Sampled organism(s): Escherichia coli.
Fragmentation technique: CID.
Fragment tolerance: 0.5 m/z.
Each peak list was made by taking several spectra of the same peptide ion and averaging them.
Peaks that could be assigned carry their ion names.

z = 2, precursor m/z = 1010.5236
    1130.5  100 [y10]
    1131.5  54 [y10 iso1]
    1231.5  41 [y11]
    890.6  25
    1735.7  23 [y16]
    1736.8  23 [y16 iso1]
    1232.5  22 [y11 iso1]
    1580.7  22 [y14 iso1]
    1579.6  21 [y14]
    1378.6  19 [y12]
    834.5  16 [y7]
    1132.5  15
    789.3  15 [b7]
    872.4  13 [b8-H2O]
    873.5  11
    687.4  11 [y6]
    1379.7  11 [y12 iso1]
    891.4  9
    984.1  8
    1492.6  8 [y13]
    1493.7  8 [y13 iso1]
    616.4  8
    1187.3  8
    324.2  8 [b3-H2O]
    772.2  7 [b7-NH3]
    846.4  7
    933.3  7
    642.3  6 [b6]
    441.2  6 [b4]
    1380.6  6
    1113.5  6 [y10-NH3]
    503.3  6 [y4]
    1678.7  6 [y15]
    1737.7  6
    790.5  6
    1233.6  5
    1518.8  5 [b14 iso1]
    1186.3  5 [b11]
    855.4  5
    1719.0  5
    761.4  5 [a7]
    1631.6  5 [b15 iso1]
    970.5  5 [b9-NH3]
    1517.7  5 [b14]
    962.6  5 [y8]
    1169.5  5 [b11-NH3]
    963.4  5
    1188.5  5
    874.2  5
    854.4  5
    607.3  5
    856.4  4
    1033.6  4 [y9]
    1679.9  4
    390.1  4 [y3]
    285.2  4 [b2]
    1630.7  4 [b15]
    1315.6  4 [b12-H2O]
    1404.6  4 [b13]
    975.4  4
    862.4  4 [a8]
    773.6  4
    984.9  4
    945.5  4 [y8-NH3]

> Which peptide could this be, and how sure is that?
HFGVSNFTPAQFALLQSR
Conf.: secure, 99%
Alternative assignments: -

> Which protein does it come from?
Oxidoreductase YdhF (ydhF, P76187), residues 154 to 171.

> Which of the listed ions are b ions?
b2, b4, b6, b7, b11, b13, b14 and b15.

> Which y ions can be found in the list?
y3, y4, y6, y7, y8, y9, y10, y11, y12, y13, y14, y15 and y16.